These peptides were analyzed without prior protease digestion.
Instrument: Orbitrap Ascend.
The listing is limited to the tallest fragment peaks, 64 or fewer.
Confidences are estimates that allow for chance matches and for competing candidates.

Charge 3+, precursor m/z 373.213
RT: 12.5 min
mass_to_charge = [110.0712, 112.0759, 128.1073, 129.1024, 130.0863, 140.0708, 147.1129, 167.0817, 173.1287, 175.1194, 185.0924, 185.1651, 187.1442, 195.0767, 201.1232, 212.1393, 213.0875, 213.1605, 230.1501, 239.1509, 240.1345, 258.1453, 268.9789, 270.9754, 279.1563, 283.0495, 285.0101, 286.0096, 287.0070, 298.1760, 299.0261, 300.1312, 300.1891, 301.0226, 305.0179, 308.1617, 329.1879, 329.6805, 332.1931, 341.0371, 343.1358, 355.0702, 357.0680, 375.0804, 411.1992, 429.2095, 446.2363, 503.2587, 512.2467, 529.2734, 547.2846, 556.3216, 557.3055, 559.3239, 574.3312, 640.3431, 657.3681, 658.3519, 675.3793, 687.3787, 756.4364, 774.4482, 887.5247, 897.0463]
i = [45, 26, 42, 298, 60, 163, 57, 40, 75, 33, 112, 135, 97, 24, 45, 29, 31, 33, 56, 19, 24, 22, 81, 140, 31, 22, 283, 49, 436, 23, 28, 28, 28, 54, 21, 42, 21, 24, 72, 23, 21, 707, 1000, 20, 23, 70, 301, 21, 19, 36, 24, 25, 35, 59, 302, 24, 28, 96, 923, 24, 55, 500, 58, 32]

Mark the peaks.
{"129.1024": "y1-H2O+", "130.0863": "y1-NH3+", "147.1129": "y1+", "213.0875": "b2-H2O+", "258.1453": "y2-NH3+", "279.1563": "y5-NH3++", "300.1312": "int NGQ", "329.1879": "y6-H2O++", "329.6805": "y6-NH3++", "332.1931": "y3+", "429.2095": "y4-NH3+", "446.2363": "y4+", "557.3055": "y5-NH3+", "574.3312": "y5+", "657.3681": "y6-H2O+", "658.3519": "y6-NH3+", "675.3793": "y6+", "756.4364": "y7-H2O+", "774.4482": "y7+", "887.5247": "y8+"}

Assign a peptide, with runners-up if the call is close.
ETIVTKNGQK - confident, 99%

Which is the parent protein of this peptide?
Tumor suppressor candidate 2 (TUSC2, O75896), residues 66 to 75.

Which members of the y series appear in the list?
y1, y3, y4, y5, y6, y7 and y8.

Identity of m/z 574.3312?
The ion observed at m/z 574.3312 is y5+. It represents the last 5 residues (KNGQK), charge 1+.